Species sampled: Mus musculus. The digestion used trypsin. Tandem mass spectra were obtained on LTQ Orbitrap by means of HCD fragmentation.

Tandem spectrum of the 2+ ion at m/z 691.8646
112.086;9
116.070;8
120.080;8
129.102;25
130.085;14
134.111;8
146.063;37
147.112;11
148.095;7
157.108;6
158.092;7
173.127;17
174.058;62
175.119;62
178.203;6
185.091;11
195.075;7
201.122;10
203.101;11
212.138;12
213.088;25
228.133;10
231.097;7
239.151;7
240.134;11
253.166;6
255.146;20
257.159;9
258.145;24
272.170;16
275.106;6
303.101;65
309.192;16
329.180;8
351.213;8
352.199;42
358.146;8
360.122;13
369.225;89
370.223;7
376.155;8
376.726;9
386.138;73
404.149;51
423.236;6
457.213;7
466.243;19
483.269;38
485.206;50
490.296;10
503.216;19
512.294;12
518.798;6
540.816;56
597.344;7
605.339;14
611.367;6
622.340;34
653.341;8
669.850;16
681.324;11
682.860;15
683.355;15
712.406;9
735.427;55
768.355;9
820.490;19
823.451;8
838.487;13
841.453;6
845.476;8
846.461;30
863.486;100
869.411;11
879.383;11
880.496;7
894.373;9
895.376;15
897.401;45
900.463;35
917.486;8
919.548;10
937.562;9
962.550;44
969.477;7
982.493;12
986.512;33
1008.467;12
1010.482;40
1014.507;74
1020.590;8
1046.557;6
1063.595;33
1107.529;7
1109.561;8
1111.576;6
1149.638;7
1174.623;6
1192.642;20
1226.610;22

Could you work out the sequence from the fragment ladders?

Precursor m/z = 691.8646, charge = 2+, neutral mass = 1381.715 Da.

The y series goes from the C-terminus, and its starting value is water plus a proton (19.018):
y1 175.119: +156.101 = R
y2 272.170: +97.051 = P
y3 369.225: +97.055 = P
y4 483.269: +114.044 = N
Final y -> MH+: 899.45 = an open gap

b series, N-terminal residue first, counted from a proton (1.007):
b1 174.058: +173.051 = M with the terminal +42.01
b2 303.101: +129.043 = E
b3 404.149: +101.048 = T
b4 503.216: +99.067 = V
b(n) 900.463: +397.247 = an open gap
b(n) 1014.507: +114.044 = N
Spacing between the final b ion and MH+ minus water: 350.20 = an open gap

Sequence with mass gaps: (ac)-METV[397.247 Da]NPPR.

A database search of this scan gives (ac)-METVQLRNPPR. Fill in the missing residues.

QLR accounts for the 397.247 gap (calc. 397.244).
Total: 1381.714 Da calculated, 1381.715 Da from the precursor.

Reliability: 99%
Identified fragments:
112.086  immonium R-17
146.063  a1
157.108  y1-18
158.092  y1-17
173.127  int. TV-28
174.058  b1
175.119  y1
201.122  int. TV
203.101  int. ET-28
213.088  int. ET-18
228.133  int. VQ
231.097  int. ET
255.146  y2-17
272.170  y2
275.106  a2
303.101  b2
329.180  int. TVQ
351.213  y3-18
352.199  y3-17
369.225  y3
376.155  a3
376.726  y6^2+
386.138  b3-18
404.149  b3
466.243  y4-17
483.269  y4
485.206  b4-18
490.296  y8^2+
503.216  b4
512.294  int. QLRN
540.816  y9^2+
605.339  y10^2+
622.340  y5-17
682.860  prec-18^2+
683.355  prec-17^2+
735.427  y6-17
863.486  y7-17
900.463  b7
962.550  y8-17
986.512  a8
1014.507  b8
1063.595  y9-17
1192.642  y10-17